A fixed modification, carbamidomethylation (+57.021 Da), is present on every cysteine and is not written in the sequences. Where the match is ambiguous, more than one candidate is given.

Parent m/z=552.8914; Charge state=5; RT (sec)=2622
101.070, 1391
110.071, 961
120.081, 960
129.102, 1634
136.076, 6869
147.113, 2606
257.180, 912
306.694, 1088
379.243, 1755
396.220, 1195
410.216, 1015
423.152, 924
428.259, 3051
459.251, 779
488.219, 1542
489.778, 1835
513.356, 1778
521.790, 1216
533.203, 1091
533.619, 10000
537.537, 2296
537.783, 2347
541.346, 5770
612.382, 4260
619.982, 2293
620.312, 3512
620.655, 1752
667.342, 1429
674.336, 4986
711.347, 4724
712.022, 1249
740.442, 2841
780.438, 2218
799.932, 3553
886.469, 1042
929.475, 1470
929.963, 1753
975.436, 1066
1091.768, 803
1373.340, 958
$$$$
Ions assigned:
101.070 Imm-Q
110.071 Imm-H
120.081 Imm-F
129.102 y1-H2O
136.076 Imm-Y
147.113 y1
306.694 b6++
423.152 internal-YSGD
428.259 b4
459.251 y8++
513.356 a5
533.619 y13+++
541.346 b5
612.382 b6
619.982 y16+++
620.312 y16+++ M+1
667.342 y6
674.336 y17+++
740.442 b7
780.438 y7
799.932 y13++
886.469 b8-NH3
929.475 y16++
Best match: TRIGLAQYSGDPRIEWHLNAFSTK
ID confidence: 90%
Mods: none | Theoretical neutral mass: 2759.4143 Da | Mass error: +2.3 ppm | Explained intensity: 70% | Organism: Homo sapiens | Neutral mass: 2759.421 Da

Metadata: Sample from Homo sapiens. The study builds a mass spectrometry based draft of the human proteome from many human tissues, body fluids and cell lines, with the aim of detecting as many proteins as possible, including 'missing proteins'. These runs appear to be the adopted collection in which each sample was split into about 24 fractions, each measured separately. Peptides were produced with trypsin as the protease. Fragmented using HCD.